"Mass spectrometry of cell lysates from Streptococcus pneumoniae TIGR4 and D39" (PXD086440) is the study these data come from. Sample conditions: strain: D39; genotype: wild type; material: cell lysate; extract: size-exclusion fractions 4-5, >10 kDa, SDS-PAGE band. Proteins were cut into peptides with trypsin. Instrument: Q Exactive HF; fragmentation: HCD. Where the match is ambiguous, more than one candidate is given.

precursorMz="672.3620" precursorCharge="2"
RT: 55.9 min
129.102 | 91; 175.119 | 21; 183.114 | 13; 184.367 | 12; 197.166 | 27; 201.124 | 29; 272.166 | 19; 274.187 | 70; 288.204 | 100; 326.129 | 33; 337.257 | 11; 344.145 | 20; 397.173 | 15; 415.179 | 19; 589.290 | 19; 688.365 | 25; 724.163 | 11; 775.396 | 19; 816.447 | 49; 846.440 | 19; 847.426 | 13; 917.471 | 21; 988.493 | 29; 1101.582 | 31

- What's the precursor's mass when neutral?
  It is 1342.709 Da, since (m/z − 1.00728) × 2 gives that value.

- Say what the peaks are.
  175.119 y1+ +R; 288.204 y2+ +L; 589.290 y5+ +EGD; 688.365 y6+ +V; 816.447 y7+ +K; 344.145 b3+ +EVD; 415.179 b4+ +A; 326.129 b3-H2O+; 397.173 b4-H2O+; 201.124 a2+

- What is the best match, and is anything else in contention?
  EVDAIKVEGDLR
Confidence in the match: 0.99
Not ruled out: none

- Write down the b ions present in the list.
  b3 and b4.

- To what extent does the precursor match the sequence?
  Error +0.2 ppm vs. calculated m/z 672.3619.

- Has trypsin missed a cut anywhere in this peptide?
  The chain stayed uncut after K6, which makes 1.

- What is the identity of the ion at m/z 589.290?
  m/z 589.290 is due to y5+, that is, the last 5 residues (EGDLR), charge 1+.